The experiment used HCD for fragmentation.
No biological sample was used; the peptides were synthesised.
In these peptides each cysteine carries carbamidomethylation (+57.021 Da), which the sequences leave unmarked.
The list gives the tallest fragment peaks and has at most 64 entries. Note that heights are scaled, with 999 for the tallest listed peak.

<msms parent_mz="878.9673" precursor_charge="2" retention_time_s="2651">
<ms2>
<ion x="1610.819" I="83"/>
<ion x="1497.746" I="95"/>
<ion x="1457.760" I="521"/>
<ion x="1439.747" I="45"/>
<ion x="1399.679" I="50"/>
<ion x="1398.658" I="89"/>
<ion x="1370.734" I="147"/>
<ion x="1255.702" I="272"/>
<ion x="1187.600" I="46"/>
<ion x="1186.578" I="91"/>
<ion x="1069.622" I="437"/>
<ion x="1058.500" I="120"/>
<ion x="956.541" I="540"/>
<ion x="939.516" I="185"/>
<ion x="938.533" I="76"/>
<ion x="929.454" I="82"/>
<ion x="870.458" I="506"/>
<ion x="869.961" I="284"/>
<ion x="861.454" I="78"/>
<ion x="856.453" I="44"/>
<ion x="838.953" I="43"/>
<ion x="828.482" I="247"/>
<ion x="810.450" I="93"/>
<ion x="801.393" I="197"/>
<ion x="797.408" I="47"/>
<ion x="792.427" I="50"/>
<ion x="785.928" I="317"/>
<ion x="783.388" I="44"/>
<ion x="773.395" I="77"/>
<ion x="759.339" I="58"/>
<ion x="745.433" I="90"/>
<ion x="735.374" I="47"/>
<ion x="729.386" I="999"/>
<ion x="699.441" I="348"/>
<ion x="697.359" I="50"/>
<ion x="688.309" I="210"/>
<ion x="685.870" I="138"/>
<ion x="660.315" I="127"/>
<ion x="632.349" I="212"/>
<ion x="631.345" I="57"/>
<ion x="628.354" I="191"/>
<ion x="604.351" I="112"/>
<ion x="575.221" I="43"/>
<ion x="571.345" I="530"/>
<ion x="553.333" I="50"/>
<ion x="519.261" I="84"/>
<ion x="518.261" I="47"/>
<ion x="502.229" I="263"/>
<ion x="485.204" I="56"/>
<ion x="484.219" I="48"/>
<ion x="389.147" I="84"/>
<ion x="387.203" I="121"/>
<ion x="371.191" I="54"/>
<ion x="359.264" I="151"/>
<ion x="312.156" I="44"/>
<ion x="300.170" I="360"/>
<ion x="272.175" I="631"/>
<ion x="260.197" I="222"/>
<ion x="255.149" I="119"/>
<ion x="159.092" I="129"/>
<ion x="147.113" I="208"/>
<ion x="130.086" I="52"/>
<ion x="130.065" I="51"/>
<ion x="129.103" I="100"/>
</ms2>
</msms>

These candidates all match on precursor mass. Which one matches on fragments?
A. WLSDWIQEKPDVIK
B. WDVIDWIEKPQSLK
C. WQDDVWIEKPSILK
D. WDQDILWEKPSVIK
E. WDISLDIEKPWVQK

A, WLSDWIQEKPDVIK.

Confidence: high
Assignments:
ion	m/z
y1	147.113
y2	260.197
y3	359.264
y5	571.345
y6	699.441
y7	828.482
y8	956.541
y9	1069.622
y10	1255.702
y10++	628.354
y11	1370.734
y11++	685.870
y12	1457.760
y12++	729.386
y13++	785.928
b2	300.170
b3	387.203
b4	502.229
b5	688.309
b6	801.393
b7	929.454
b8	1058.500
b11	1398.658
b12	1497.746
b13	1610.819
y1-H2O	129.103
y1-NH3	130.086
y5-H2O	553.333
y8-H2O	938.533
y8-NH3	939.516
y12-H2O	1439.747
b4-H2O	484.219
b6-H2O	783.388
b13-NH3++	797.408
a2	272.175
a5	660.315
a6	773.395
p-H2O++	869.961
p-NH3++	870.458
internal PDV	312.156
internal IQE	371.191
internal SDW	389.147
Imm-W	159.092